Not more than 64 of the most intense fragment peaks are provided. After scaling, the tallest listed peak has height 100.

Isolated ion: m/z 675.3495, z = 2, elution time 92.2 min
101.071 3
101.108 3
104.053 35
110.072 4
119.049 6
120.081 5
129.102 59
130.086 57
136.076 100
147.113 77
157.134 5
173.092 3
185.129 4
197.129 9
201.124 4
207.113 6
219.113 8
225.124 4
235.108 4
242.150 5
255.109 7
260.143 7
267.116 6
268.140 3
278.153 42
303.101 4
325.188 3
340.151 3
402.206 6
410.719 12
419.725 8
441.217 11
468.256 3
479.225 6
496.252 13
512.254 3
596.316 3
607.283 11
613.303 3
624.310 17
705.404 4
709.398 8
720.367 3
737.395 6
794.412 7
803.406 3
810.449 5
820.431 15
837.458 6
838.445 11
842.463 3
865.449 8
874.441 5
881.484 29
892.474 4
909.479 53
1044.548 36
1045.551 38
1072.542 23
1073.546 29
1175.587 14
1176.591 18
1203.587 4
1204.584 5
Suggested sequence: [-17.0265]-QIDRQLTAYMK
Posterior probability: 99%
Modifications: cyclisation to pyroglutamate on the N-terminus
Calculated mass: 1348.6809 Da
Precursor error: +2.6 ppm
Bond coverage: 9 of 10
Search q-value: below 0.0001
From protein: Cytoplasmic dynein 1 heavy chain 1 (Dync1h1, Q9JHU4)
Location: 651-661
Assignments:
| m/z | ion |
|---|---|
| 147.113 | y1 +K |
| 278.153 | y2 +M |
| 441.217 | y3 +Y |
| 512.254 | y4 +A |
| 613.303 | y5 +T |
| 225.124 | b2 +[-17.0265]-QI |
| 340.151 | b3 +D |
| 496.252 | b4 +R |
| 624.310 | b5 +Q |
| 737.395 | b6 +L |
| 838.445 | b7 +T |
| 419.725 | b7^2 |
| 909.479 | b8 +A |
| 1072.542 | b9 +Y |
| 1203.587 | b10 +M |
| 129.102 | y1-18 |
| 130.086 | y1-17 |
| 260.143 | y2-18 |
| 207.113 | b2-18 |
| 479.225 | b4-17 |
| 607.283 | b5-17 |
| 720.367 | b6-17 |
| 820.431 | b7-18 |
| 410.719 | b7-18^2 |
| 197.129 | a2 |
| 468.256 | a4 |
| 596.316 | a5 |
| 709.398 | a6 |
| 810.449 | a7 |
| 881.484 | a8 |
| 1044.548 | a9 |
| 1175.587 | a10 |
| 173.092 | internal TA |
| 235.108 | internal AY |
| 242.150 | internal QL |
| 101.071 | imm(Q) |
| 101.108 | imm(K) |
| 104.053 | imm(M) |
| 136.076 | imm(Y) |
| 1045.551 | a9 M+1 |
| 1073.546 | b9 M+1 |
| 1176.591 | a10 M+1 |
| 1204.584 | b10 M+1 |

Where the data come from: Sample species: Mus musculus. Sample details: fraction: SAX fraction pH 11. Proteolysis: trypsin. Fragmentation: HCD.